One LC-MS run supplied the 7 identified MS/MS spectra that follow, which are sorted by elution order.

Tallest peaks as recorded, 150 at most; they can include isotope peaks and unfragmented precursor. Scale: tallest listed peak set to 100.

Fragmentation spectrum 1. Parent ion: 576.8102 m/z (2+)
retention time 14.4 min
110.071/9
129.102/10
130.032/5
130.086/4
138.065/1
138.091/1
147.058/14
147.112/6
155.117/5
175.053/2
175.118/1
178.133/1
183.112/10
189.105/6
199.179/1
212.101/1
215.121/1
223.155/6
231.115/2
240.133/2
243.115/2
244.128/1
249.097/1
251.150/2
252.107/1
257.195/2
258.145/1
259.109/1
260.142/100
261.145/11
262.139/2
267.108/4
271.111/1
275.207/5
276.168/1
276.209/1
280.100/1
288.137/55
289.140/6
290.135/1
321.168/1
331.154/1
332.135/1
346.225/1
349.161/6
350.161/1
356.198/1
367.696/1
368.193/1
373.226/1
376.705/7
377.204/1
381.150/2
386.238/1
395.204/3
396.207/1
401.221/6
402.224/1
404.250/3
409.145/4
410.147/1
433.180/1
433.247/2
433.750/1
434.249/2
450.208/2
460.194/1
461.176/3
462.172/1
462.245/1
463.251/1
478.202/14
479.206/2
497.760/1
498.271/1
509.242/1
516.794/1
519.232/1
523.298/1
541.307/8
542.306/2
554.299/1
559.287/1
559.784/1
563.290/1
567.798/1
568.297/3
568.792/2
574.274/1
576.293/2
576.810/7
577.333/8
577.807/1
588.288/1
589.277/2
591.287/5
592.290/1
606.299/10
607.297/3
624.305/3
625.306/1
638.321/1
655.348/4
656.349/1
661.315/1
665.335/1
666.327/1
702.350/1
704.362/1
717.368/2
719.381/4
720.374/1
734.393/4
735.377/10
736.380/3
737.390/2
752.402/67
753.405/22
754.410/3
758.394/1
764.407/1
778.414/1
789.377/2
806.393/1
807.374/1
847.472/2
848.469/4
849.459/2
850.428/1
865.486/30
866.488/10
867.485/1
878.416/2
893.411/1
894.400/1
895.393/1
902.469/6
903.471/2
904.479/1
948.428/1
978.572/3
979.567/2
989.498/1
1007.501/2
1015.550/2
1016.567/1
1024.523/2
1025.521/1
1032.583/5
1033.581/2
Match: C[+71.0371]IIPNHEKK (probable, 90%)
Annotated peaks: y1 147.112, y2 275.207, y3 404.250, y4 541.307, y5 655.348, y6 752.402, y6++ 376.705, y7 865.486, y7++ 433.247, y8 978.572, b2 288.137, b3 401.221, b4 498.271, b7 878.416, y1-H2O 129.102, y1-NH3 130.086, y2-H2O 257.195, y3-H2O 386.238, y4-H2O 523.298, y5-NH3 638.321, y6-H2O 734.393, y6-NH3 735.377, y6-H2O++ 367.696, y6-NH3++ 368.193, y7-H2O 847.472, a1 147.058, a2 260.142, a3 373.226, precursor-NH3++ 568.297, precursor++ 576.810, int(PN) 212.101, int(EK-H2O) 240.133, int(HE-H2O) 249.097, int(NH) 252.107, int(EK) 258.145, int(HE) 267.108, int(PNH) 349.161, int(NHE) 381.150, int(HEK) 395.204, int(IPNH) 462.245, int(PNHE) 478.202, int(NHEK) 509.242, int(PNHEK) 606.299, imm H 110.071, a2 M+1 261.145, y2 M+1 276.209, b2 M+1 289.140, int(PNH) M+1 350.161, y6++ M+1 377.204, int(HEK) M+1 396.207, b3 M+1 402.224, y7++ M+1 433.750, int(PNHE) M+1 479.206, y4 M+1 542.306, int(PNHEK) M+1 607.297, y5 M+1 656.349, y6-NH3 M+1 736.380, y6-NH3 M+2 737.390, y6 M+1 753.405, y6 M+2 754.410, y7 M+1 866.488, y7 M+2 867.485

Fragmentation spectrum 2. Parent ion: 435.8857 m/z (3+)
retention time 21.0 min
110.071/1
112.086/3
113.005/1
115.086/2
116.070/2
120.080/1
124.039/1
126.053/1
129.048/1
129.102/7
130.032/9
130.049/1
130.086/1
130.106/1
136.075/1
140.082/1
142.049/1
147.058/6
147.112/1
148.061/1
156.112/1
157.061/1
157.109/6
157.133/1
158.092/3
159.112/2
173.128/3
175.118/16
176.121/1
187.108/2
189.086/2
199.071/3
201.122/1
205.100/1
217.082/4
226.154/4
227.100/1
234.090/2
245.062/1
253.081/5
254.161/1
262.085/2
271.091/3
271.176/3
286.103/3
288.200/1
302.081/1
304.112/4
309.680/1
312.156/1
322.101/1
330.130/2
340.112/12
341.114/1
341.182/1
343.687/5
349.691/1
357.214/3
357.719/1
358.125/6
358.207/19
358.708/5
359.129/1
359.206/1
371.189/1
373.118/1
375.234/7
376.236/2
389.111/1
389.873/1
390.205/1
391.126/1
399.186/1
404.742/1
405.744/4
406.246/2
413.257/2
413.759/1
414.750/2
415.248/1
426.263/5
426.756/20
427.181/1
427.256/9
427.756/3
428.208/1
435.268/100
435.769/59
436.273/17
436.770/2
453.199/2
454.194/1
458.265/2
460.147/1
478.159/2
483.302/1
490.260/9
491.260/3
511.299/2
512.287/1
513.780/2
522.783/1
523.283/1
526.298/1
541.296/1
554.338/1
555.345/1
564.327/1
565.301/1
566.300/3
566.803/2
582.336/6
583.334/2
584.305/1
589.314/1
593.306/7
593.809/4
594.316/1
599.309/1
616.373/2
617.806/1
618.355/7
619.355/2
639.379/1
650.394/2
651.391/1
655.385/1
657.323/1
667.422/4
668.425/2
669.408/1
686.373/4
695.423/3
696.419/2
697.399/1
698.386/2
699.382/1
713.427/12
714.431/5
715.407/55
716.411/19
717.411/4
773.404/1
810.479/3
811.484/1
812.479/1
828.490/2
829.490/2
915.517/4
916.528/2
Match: C[+71.0371]SESIPKDSLR (probable, 90%)
Annotated peaks: y1 175.118, y2 288.200, y3 375.234, y4 490.260, y5 618.355, y5++ 309.680, y6 715.407, y6++ 358.207, y7 828.490, y7++ 414.750, y8 915.517, y8++ 458.265, y9++ 522.783, y10++ 566.300, b2 262.085, b3 391.126, b4 478.159, y1-H2O 157.109, y1-NH3 158.092, y2-NH3 271.176, y6-H2O 697.399, y6-NH3 698.386, y6-NH3++ 349.691, y7-H2O 810.479, y7-H2O++ 405.744, y9-H2O++ 513.780, b3-H2O 373.118, b4-H2O 460.147, a1 147.058, a2 234.090, int(SI-CO) 173.128, int(SE-CO) 189.086, int(SE-H2O) 199.071, int(SI) 201.122, int(SE) 217.082, int(PK) 226.154, int(SES-H2O) 286.103, int(SES) 304.112, int(PKD) 341.182, int(PKDSL) 541.296, imm R-NH3 112.086, a1 M+1 148.061, y1 M+1 176.121, y6++ M+1 358.708, y6++ M+2 359.206, y3 M+1 376.236, y7-H2O++ M+1 406.246, y7++ M+1 415.248, y4 M+1 491.260, y9++ M+1 523.283, y10++ M+1 566.803, y5 M+1 619.355, y6 M+1 716.411, y6 M+2 717.411, y7-H2O M+1 811.484, y7 M+1 829.490, y8 M+1 916.528

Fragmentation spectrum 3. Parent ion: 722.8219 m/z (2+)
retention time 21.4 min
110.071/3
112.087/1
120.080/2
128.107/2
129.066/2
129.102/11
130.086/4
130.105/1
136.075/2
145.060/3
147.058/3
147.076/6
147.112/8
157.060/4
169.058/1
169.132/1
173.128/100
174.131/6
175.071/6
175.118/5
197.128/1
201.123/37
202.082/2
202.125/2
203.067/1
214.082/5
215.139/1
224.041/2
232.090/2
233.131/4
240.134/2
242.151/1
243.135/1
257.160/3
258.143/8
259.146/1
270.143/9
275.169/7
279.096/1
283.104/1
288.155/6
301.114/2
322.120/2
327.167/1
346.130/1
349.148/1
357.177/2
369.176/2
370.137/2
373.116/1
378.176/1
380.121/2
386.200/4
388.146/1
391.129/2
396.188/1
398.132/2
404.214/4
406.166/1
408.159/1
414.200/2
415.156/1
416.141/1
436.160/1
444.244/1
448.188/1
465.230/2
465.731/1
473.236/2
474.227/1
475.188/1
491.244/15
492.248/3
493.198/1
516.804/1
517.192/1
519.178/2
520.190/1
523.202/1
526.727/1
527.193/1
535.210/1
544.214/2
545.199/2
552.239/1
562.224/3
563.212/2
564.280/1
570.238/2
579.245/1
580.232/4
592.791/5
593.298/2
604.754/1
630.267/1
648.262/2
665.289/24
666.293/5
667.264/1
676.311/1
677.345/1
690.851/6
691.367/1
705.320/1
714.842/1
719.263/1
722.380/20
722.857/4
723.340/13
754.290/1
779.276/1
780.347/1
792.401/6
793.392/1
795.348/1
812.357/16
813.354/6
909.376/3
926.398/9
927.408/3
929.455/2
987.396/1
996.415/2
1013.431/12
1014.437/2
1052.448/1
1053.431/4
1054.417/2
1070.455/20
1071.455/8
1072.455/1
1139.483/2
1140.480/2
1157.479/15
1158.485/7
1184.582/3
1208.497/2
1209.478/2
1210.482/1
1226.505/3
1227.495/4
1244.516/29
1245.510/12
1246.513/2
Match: SLSSGSNFC[+71.0371]SEQK (probable, 90%)
Annotated peaks: y1 147.112, y2 275.169, y3 404.214, y4 491.244, y5 665.289, y6 812.357, y7 926.398, y8 1013.431, y9 1070.455, y10 1157.479, y10++ 579.245, y11 1244.516, b2 201.123, b3 288.155, b8 780.347, y1-H2O 129.102, y1-NH3 130.086, y2-H2O 257.160, y2-NH3 258.143, y3-H2O 386.200, y4-H2O 473.236, y5-NH3 648.262, y7-NH3 909.376, y9-H2O 1052.448, y9-NH3 1053.431, y9-H2O++ 526.727, y10-H2O 1139.483, y10-H2O++ 570.238, y11-H2O 1226.505, y11-NH3 1227.495, b3-H2O 270.143, b4-H2O 357.177, b5-H2O 414.200, a2 173.128, int(SG) 145.060, int(SS-CO) 147.076, int(SS-H2O) 157.060, int(SS) 175.071, int(SN) 202.082, int(SSG-H2O) 214.082, int(SSG) 232.090, int(FC[+71.0371]) 322.120, int(SNF) 349.148, int(C[+71.0371]SE-H2O) 373.116, int(C[+71.0371]SE) 391.129, int(NFC[+71.0371]) 436.160, imm F 120.080, y1-H2O M+1 130.105, a2 M+1 174.131, b2 M+1 202.125, y2-NH3 M+1 259.146, y4 M+1 492.248, y5 M+1 666.293, y6 M+1 813.354, y7 M+1 927.408, y8 M+1 1014.437, y9 M+1 1071.455, y9 M+2 1072.455, y10-H2O M+1 1140.480, y10 M+1 1158.485, y11 M+1 1245.510, y11 M+2 1246.513

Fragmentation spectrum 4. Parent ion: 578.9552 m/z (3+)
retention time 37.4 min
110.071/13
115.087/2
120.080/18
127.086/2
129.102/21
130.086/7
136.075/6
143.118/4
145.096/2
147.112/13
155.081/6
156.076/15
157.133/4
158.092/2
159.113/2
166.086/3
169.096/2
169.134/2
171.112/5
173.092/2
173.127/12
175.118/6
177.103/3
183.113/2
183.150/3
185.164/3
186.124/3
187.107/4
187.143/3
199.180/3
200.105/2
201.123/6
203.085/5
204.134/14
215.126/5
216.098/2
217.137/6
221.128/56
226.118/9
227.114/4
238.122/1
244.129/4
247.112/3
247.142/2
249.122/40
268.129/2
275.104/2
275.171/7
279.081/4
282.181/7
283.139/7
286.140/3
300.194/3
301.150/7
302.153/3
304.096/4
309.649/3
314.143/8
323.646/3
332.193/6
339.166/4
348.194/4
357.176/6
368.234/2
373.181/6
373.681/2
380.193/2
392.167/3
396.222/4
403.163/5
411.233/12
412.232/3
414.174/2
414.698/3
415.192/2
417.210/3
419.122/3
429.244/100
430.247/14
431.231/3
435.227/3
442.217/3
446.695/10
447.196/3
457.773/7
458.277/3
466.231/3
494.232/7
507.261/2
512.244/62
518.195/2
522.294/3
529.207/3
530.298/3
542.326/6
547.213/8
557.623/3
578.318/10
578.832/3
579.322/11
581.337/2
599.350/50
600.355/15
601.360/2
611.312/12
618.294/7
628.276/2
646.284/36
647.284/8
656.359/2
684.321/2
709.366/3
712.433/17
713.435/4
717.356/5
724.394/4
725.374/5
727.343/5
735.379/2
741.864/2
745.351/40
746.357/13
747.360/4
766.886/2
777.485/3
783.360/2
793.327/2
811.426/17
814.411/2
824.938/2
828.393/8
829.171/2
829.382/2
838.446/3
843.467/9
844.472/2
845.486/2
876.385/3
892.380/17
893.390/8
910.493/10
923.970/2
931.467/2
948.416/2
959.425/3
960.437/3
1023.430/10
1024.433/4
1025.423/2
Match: KDC[+71.0371]EVVM[+15.9949]MIGLPGAGK (probable, 90%)
Annotated peaks: y1 147.112, y2 204.134, y3 275.171, y4 332.193, y5 429.244, y5++ 215.126, y6 542.326, y7 599.350, y8 712.433, y9 843.467, b2 244.129, b4 547.213, b5 646.284, b5++ 323.646, b6 745.351, b6++ 373.181, b7 892.380, b7++ 446.695, b8 1023.430, y1-H2O 129.102, y1-NH3 130.086, y2-H2O 186.124, y2-NH3 187.107, b2-H2O 226.118, b4-H2O 529.207, b5-H2O 628.276, b6-H2O 727.343, b7-CH4SO 828.393, b8-CH4SO 959.425, a5 618.294, a6 717.356, precursor-CH4SO+++ 557.623, int(PG-CO) 127.086, int(IG-CO) 143.118, int(PG) 155.081, int(IG) 171.112, int(VM[+15.9949]) 247.112, int(M[+15.9949]M) 279.081, int(PGAG) 283.139, int(MIG) 302.153, int(C[+71.0371]E) 304.096, int(M[+15.9949]MI) 392.167, int(C[+71.0371]EV) 403.163, int(DC[+71.0371]E) 419.122, b6++ M+1 373.681, y5 M+1 430.247, b7++ M+1 447.196, y7 M+1 600.355, y7 M+2 601.360, b5 M+1 647.284, y8 M+1 713.435, b6 M+1 746.357, b6 M+2 747.360, y9 M+1 844.472, b7 M+1 893.390, b8 M+1 1024.433

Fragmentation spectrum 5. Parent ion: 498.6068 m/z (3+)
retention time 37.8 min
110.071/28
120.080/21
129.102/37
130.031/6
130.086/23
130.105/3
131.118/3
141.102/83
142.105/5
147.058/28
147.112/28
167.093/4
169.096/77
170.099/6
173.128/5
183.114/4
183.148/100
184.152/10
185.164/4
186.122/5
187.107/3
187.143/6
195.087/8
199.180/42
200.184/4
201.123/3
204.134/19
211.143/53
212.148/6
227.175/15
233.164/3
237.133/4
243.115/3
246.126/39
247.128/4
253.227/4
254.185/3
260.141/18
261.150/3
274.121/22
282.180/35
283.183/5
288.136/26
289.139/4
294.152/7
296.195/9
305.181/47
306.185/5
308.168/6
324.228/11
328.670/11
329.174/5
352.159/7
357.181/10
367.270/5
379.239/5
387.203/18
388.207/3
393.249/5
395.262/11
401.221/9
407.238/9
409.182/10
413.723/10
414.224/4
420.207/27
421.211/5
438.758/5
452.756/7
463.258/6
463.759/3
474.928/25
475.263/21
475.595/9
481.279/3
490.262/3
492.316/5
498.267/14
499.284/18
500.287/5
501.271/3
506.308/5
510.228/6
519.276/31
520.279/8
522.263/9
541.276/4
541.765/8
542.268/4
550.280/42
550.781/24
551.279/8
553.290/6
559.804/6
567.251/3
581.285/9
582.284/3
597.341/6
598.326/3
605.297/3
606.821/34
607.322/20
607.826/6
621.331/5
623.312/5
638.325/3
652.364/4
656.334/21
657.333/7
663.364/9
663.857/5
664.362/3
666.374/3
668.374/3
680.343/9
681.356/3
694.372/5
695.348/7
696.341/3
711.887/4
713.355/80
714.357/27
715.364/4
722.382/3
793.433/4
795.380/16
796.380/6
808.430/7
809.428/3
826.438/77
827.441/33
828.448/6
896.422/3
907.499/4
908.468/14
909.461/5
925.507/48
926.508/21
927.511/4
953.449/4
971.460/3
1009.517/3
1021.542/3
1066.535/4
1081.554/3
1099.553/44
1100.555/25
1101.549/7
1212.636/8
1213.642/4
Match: APIIC[+71.0371]VLGHVDTGK (probable, 90%)
Annotated peaks: y1 147.112, y2 204.134, y3 305.181, y4 420.207, y5 519.276, y5++ 260.141, y6 656.334, y6++ 328.670, y7 713.355, y7++ 357.181, y8 826.438, y8++ 413.723, y9 925.507, y9++ 463.258, y10 1099.553, y10++ 550.280, y11 1212.636, y11++ 606.821, y12++ 663.364, y13++ 711.887, y13+++ 474.928, b2 169.096, b3 282.180, b4 395.262, b6 668.374, y1-H2O 129.102, y1-NH3 130.086, y2-H2O 186.122, y2-NH3 187.107, y6-H2O 638.325, y7-H2O 695.348, y8-H2O 808.430, y9-H2O 907.499, y10-H2O++ 541.276, y10-NH3++ 541.765, a2 141.102, a3 254.185, a4 367.270, int(GH-CO) 167.093, int(PI-CO) 183.148, int(GH) 195.087, int(II-CO) 199.180, int(PI) 211.143, int(II) 227.175, int(HV) 237.133, int(C[+71.0371]V-CO) 246.126, int(C[+71.0371]V) 274.121, int(IC[+71.0371]) 288.136, int(PII) 324.228, int(HVD) 352.159, int(IC[+71.0371]V) 387.203, int(IIC[+71.0371]) 401.221, int(VLGH) 407.238, int(GHVD) 409.182, int(IIC[+71.0371]V) 500.287, int(PIIC[+71.0371]V) 597.341, imm H 110.071, y1-H2O M+1 130.105, a2 M+1 142.105, b2 M+1 170.099, int(PI-CO) M+1 184.152, int(II-CO) M+1 200.184, int(PI) M+1 212.148, int(C[+71.0371]V-CO) M+1 247.128, b3 M+1 283.183, int(IC[+71.0371]) M+1 289.139, y3 M+1 306.185, y6++ M+1 329.174, int(IC[+71.0371]V) M+1 388.207, y8++ M+1 414.224, y4 M+1 421.211, y9++ M+1 463.759, y13+++ M+1 475.263, y13+++ M+2 475.595, y5 M+1 520.279, y10-NH3++ M+1 542.268, y10++ M+1 550.781, y10++ M+2 551.279, y11++ M+1 607.322, y11++ M+2 607.826, y6 M+1 657.333, y7 M+1 714.357, y7 M+2 715.364, y8-H2O M+1 809.428, y8 M+1 827.441, y8 M+2 828.448, y9 M+1 926.508, y9 M+2 927.511, y10 M+1 1100.555, y10 M+2 1101.549, y11 M+1 1213.642

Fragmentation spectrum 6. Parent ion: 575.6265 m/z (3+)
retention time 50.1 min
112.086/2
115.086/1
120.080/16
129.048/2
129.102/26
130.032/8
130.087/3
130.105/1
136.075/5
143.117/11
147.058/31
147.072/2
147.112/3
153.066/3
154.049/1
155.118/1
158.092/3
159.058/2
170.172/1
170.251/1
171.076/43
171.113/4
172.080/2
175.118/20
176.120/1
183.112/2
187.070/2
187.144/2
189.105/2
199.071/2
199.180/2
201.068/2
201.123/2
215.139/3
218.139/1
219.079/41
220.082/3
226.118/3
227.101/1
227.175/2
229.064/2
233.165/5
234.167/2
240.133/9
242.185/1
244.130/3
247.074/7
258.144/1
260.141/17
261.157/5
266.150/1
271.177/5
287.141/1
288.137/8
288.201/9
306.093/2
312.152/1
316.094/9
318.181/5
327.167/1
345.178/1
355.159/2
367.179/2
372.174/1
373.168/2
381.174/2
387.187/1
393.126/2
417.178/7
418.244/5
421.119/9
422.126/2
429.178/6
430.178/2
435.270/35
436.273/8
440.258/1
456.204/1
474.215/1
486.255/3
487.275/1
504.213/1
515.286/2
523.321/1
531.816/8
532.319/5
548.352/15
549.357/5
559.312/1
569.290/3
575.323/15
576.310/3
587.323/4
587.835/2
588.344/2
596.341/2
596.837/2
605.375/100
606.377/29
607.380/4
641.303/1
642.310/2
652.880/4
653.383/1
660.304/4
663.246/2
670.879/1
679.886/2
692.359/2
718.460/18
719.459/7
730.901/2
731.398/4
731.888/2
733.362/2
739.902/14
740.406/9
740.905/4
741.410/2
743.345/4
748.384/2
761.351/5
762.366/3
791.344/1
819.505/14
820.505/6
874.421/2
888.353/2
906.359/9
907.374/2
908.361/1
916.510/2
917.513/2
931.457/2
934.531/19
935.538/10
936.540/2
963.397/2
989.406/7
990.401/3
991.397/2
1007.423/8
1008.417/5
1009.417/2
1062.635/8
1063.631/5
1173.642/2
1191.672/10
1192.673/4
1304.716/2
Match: DMC[+71.0371]LEKDTLGLFLR (probable, 90%)
Annotated peaks: y1 175.118, y2 288.201, y3 435.270, y3++ 218.139, y4 548.352, y5 605.375, y6 718.460, y7 819.505, y8 934.531, y9 1062.635, y9++ 531.816, y10 1191.672, y10++ 596.341, y11++ 652.880, y12++ 739.902, b2 247.074, b3 421.119, b5 663.246, b6 791.344, b7 906.359, b8 1007.423, b8++ 504.213, y1-NH3 158.092, y2-NH3 271.177, y3-NH3 418.244, y5-NH3 588.344, y8-NH3 917.513, y12-H2O++ 730.901, b2-H2O 229.064, b7-H2O 888.353, b8-H2O 989.406, a2 219.079, a3 393.126, int(LG-CO) 143.117, int(LG) 171.113, int(TL-CO) 187.144, int(TL) 215.139, int(LF-CO) 233.165, int(EK-H2O) 240.133, int(KD) 244.130, int(EK) 258.144, int(C[+71.0371]L-CO) 260.141, int(LF) 261.157, int(C[+71.0371]L) 288.137, int(MC[+71.0371]) 306.093, int(GLF) 318.181, int(KDT-H2O) 327.167, int(KDT) 345.178, int(EKD-H2O) 355.159, int(EKD) 373.168, int(DTLG) 387.187, int(C[+71.0371]LE) 417.178, int(EKDT) 474.215, int(LEKD) 486.255, imm R-NH3 112.086, imm F 120.080, y1 M+1 176.120, a2 M+1 220.082, int(LF-CO) M+1 234.167, b3 M+1 422.126, y3 M+1 436.273, y9++ M+1 532.319, y4 M+1 549.357, y10++ M+1 596.837, y5 M+1 606.377, y5 M+2 607.380, y11++ M+1 653.383, y6 M+1 719.459, y12-H2O++ M+1 731.398, y12++ M+1 740.406, y12++ M+2 740.905, y12++ M+3 741.410, y7 M+1 820.505, y8 M+1 935.538, y8 M+2 936.540, b8-H2O M+1 990.401, b8-H2O M+2 991.397, b8 M+1 1008.417, b8 M+2 1009.417, y9 M+1 1063.631, y10 M+1 1192.673

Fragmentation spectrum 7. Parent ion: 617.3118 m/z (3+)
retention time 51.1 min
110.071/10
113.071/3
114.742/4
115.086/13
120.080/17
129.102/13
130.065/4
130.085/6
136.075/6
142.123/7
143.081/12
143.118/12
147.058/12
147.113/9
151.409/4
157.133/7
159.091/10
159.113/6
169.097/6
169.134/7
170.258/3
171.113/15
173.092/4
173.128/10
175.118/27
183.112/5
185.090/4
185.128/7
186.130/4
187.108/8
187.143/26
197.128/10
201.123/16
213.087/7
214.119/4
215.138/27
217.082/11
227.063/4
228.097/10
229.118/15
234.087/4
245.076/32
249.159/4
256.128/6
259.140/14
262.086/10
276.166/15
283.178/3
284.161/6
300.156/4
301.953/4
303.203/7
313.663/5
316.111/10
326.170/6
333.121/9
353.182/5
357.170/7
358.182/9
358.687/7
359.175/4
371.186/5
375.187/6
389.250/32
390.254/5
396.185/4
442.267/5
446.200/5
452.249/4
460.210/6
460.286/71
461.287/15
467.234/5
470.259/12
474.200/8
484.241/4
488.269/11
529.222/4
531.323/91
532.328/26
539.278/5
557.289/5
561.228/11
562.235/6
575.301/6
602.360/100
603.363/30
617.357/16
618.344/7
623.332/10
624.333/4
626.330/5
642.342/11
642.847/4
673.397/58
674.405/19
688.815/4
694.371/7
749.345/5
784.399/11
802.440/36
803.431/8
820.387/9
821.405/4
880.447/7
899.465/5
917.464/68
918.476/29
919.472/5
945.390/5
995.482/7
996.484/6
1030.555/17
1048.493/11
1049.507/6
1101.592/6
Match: LTSSVSC[+71.0371]ALDEAAAALTR (probable, 90%)
Annotated peaks: y1 175.118, y2 276.166, y3 389.250, y4 460.286, y5 531.323, y6 602.360, y7 673.397, y8 802.440, y9 917.464, y10 1030.555, y11 1101.592, b2 215.138, b5 488.269, b6 575.301, b7 749.345, b8 820.387, b10 1048.493, y2-NH3 259.140, b2-H2O 197.128, b3-H2O 284.161, b5-H2O 470.259, b6-H2O 557.289, a2 187.143, int(AA-CO) 115.086, int(AA) 143.081, int(AL-CO) 157.133, int(SV-CO) 159.113, int(SV-H2O) 169.097, int(AL) 185.128, int(SV) 187.108, int(LD-CO) 201.123, int(AAA) 214.119, int(DE-CO) 217.082, int(LD) 229.118, int(DE) 245.076, int(SC[+71.0371]) 262.086, int(ALD) 300.156, int(DEA) 316.111, int(SC[+71.0371]A) 333.121, int(C[+71.0371]AL) 359.175, int(TSSV) 375.187, int(C[+71.0371]ALD) 474.200, y3 M+1 390.254, y4 M+1 461.287, y5 M+1 532.328, y6 M+1 603.363, y7 M+1 674.405

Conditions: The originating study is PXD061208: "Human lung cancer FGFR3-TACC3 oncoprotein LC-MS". Origin (species): Homo sapiens. RIPA lysis, anti-FLAG M2 bead immunoprecipitation, FASP trypsin digestion; nanoLC (C18, 60 min gradient) on Orbitrap Exploris 480 with FAIMS (-40/-60 V), DDA HCD, label-free. The sample: strain: A549; material: cell lysate immunoprecipitate; genotype: FGFR3 overexpression; extract: anti-FLAG immunoprecipitation. The proteins were cleaved with trypsin. MS instrument: Orbitrap Exploris 480 | fragmentation: HCD.